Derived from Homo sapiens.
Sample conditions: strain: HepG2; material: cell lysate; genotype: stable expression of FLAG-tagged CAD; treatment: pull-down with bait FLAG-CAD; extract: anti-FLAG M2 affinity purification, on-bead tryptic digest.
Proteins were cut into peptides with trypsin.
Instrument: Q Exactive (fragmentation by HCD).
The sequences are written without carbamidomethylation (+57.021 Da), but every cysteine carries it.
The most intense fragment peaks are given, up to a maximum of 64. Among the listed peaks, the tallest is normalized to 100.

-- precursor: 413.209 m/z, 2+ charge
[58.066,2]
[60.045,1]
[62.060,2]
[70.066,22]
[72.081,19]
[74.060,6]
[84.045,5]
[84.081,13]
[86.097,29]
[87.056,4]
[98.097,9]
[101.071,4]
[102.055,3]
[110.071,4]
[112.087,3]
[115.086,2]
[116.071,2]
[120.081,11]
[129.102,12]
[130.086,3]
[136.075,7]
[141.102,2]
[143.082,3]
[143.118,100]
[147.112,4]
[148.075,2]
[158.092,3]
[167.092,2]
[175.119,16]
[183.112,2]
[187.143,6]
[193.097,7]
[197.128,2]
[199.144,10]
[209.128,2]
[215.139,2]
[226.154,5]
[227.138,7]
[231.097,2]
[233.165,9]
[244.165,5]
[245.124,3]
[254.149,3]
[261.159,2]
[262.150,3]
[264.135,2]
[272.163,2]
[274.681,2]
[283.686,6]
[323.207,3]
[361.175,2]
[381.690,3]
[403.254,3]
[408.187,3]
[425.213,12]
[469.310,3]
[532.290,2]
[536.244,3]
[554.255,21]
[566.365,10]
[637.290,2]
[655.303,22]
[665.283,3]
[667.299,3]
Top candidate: LTGEYSR - 0.98
PTMs: none; Molecular formula: C35H56N10O13; Calculated mass: 824.4028 Da; Share of listed intensity explained: 29%; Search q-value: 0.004; Protein: Tubulin alpha chain-like 3 (TUBAL3, A6NHL2); Position in protein: 164-170
Assignments:
86.10,imm(L/I)
554.26,y4
175.12,y1
425.21,y3
136.08,imm(Y)
187.14,a2
74.06,imm(T)
244.17,a3
84.05,imm(E-H2O)
158.09,y1-NH3
112.09,imm(R-NH3)
102.06,imm(E)
245.12,y2-NH3
262.15,y2
254.15,b3-H2O
408.19,y3-NH3
536.24,y4-H2O
197.13,b2-H2O
215.14,b2
272.16,b3
60.05,imm(S)